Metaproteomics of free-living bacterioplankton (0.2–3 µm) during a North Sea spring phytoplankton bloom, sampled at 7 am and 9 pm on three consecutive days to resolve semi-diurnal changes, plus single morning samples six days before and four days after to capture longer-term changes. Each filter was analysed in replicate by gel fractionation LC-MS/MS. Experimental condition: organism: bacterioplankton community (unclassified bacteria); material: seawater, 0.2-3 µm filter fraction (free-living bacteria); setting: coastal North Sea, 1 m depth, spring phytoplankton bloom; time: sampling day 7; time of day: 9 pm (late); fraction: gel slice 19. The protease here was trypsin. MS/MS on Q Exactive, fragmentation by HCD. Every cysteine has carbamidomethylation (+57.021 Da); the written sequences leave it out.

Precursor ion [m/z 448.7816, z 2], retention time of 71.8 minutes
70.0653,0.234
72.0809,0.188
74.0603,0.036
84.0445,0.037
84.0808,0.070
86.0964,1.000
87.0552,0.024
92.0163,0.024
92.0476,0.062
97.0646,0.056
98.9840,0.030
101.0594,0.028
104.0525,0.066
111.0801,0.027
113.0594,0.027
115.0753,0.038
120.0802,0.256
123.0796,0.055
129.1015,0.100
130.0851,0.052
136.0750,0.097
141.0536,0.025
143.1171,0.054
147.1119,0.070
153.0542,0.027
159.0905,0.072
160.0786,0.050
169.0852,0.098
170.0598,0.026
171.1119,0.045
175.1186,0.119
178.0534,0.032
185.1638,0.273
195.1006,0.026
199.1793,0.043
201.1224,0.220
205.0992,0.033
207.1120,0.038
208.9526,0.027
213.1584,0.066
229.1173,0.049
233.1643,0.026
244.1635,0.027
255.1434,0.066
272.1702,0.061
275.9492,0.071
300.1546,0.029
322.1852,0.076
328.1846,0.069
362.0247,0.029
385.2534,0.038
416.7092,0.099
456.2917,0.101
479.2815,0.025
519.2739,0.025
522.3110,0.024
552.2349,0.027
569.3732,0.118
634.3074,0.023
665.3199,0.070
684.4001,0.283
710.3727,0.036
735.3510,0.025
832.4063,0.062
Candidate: LVN(deam)IALPR [very strong, 99%]
Calculated mass: 895.5491 Da
Precursor mass error: -0.5 ppm
Explained intensity: 55%
Backbone bonds with an ion: 6 of 7
Measured neutral mass: 895.549 Da
Peak assignments:
86.0964: imm L/I
684.4001: y6
185.1638: a2
70.0653: imm P
201.1224: internal-N(deam)I-CO
72.0809: imm V
175.1186: y1
569.3732: y5
456.2917: y4
328.1846: b3
255.1434: y2-NH3
213.1584: b2
272.1702: y2
229.1173: internal-N(deam)I
385.2534: y3
300.1546: internal-N(deam)IA